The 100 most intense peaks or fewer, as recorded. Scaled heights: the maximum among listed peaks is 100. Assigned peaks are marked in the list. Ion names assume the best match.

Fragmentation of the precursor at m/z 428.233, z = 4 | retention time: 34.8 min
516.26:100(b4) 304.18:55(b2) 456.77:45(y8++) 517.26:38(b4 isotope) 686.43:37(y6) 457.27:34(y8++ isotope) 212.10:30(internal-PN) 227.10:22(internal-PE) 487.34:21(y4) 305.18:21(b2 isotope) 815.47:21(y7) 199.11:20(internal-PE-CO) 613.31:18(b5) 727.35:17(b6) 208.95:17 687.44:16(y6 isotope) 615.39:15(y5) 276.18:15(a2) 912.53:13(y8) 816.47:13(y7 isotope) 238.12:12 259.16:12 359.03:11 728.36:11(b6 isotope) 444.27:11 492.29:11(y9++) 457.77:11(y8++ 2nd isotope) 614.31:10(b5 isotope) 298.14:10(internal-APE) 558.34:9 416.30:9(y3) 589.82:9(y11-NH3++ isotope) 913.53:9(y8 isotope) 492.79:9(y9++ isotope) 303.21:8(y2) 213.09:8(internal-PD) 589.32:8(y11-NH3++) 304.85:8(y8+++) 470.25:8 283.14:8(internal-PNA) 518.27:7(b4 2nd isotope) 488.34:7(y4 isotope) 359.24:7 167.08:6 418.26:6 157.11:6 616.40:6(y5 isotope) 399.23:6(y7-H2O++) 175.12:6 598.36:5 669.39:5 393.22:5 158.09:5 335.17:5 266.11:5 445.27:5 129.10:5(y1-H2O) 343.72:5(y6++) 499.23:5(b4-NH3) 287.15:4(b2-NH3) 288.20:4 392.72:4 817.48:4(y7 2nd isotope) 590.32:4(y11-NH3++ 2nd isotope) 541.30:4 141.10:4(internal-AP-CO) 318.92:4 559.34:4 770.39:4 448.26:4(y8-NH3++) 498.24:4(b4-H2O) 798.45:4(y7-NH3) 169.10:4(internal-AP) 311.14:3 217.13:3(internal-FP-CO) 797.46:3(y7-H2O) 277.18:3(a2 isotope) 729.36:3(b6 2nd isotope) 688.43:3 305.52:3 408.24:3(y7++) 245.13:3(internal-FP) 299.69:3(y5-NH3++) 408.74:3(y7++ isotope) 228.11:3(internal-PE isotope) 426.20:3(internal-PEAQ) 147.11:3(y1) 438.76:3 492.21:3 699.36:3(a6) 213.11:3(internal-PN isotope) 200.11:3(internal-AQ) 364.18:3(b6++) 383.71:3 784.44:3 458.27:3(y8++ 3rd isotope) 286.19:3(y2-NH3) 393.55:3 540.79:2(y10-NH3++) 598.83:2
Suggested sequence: RFPDPNAPEAQAIRK
Conf.: 99%
Theoretical neutral mass: 1708.9009 Da; Share of listed intensity explained: 80%; Species: Mycobacterium tuberculosis

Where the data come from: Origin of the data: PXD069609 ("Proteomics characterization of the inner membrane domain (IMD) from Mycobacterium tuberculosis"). Species: Mycobacterium tuberculosis TBR27. Conditions of this sample: material: inner membrane domain fraction; medium: Middlebrook 7H9 with OADC. Digestion enzyme: trypsin. Recorded on Q Exactive.